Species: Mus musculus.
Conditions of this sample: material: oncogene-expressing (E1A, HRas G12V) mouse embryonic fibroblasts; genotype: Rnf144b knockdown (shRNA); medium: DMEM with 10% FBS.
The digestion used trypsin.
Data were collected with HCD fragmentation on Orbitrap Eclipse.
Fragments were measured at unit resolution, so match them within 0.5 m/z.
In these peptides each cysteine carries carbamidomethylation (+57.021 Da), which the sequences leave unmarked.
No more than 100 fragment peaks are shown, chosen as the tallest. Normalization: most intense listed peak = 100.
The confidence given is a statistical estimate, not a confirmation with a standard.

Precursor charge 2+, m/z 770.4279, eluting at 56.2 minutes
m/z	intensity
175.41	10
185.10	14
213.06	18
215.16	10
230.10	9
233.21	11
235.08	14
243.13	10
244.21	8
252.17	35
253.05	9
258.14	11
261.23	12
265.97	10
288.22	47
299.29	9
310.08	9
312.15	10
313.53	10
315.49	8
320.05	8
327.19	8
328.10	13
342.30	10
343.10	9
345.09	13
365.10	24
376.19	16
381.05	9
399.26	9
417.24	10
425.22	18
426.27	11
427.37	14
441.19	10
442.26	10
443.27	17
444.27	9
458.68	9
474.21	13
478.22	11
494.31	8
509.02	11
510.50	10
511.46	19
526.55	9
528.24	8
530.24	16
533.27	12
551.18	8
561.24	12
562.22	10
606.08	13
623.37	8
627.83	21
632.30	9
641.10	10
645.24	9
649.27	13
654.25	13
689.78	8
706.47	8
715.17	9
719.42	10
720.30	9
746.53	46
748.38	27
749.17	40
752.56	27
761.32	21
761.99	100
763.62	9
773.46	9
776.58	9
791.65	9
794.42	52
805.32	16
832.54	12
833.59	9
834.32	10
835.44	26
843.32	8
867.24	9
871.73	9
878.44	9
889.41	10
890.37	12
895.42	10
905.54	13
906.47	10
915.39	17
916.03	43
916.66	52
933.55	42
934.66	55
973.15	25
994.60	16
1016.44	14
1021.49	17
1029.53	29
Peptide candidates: {"RGIALPADTVEELR": "confident"}
Chemical formula: C66H114N20O22 | Error: -0.3 ppm | Matched intensity: 17% | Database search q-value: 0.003 | Organism: Mus musculus | Observed mass: 1538.841 Da | Order not shown by the fragments: R1-I3, A4-L5, P6-D8, L13-R14
Annotated peaks:
m/z 288.22: y2
m/z 299.29: a3
m/z 327.19: b3
m/z 399.26: y3-H2O
m/z 417.24: y3
m/z 494.31: b5-NH3
m/z 511.46: b5
m/z 528.24: y4-H2O
m/z 746.53: y6
m/z 794.42: b8
m/z 878.44: b9-NH3
m/z 895.42: b9
m/z 994.60: b10
m/z 1029.53: y9